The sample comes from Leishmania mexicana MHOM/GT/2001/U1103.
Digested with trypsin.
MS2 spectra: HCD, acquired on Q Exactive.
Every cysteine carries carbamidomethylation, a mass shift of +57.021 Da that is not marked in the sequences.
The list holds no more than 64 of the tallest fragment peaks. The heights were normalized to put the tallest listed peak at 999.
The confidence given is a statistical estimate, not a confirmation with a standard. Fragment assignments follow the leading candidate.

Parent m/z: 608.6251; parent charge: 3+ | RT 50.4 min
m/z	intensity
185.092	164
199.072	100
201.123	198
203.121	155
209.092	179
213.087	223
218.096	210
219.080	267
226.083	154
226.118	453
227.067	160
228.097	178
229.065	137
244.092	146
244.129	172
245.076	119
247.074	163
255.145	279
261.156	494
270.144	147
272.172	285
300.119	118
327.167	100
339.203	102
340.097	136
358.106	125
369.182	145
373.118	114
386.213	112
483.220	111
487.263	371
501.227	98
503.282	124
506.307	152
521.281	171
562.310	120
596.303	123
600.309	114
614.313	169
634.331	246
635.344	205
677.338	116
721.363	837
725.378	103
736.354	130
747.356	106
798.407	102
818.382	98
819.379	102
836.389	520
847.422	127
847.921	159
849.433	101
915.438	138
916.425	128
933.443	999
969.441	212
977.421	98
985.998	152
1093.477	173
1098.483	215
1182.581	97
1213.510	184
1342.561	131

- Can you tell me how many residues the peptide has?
  It contains 17 residues.

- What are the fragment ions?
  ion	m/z
internal-PD-CO	185.092
internal-SL	201.123
internal-PD	213.087
internal-GSV-H2O	226.118
b3-H2O	228.097
internal-GSV	244.129
y2-NH3	255.145
y2	272.172
internal-PDS	300.119
b4-H2O	327.167
internal-CPD	373.118
y3	386.213
y4	487.263
b6-H2O	501.227
b7-H2O	614.313
y5	634.331
y6	721.363
y7-H2O	818.382
y7-H2O isotope	819.379
y7	836.389
y8-H2O	915.438
y8-NH3	916.425
y8	933.443
y9	1093.477

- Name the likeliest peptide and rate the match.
  TGSVSSLVCPDSFTNPR, 99%

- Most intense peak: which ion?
  It is y8 at m/z 933.443: the last 8 residues (PDSFTNPR), charge 1+.

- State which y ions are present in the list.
  y2, y3, y4, y5, y6, y7, y8 and y9.